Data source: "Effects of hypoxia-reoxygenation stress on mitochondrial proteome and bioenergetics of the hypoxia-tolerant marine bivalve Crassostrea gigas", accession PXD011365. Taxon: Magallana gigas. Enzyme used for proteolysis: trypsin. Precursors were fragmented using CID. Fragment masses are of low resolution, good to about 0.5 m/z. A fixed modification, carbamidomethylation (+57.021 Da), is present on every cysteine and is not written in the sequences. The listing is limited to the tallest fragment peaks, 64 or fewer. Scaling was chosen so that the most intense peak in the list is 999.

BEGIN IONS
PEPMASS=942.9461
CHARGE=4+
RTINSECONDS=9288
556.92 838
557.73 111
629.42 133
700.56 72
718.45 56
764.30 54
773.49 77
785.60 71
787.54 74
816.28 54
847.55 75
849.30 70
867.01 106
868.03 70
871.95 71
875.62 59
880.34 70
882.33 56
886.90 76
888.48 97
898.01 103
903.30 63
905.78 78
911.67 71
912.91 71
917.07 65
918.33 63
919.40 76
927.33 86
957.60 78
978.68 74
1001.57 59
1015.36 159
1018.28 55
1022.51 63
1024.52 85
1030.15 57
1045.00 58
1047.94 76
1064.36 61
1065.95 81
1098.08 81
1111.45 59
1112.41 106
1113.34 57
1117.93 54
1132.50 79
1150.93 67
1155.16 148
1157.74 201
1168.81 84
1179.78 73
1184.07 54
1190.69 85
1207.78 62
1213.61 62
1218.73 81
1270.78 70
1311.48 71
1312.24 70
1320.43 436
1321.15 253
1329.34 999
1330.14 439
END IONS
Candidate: EAVFENLDTGEKETFTYSMLHLTPPMSAPDELR
Match confidence: fairly confident
Other contenders: n/a
Precursor error: -3.9 ppm | Bonds covered: 6 of 32 | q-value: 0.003 | Stretches of unproven order: E1-K12, E13-F15, T16-Y17, S18-T23, P25-A28, P29-R33
Peak assignments: y10(2+) (556.92), y5 (629.42), y16(2+) (898.01), y9 (1015.36), y18(2+) (1030.15), y10 (1112.41), y10+i (1113.34), y21(2+) (1218.73), b23-H2O(2+) or b23-NH3(2+) (1320.43), b23(2+) (1329.34)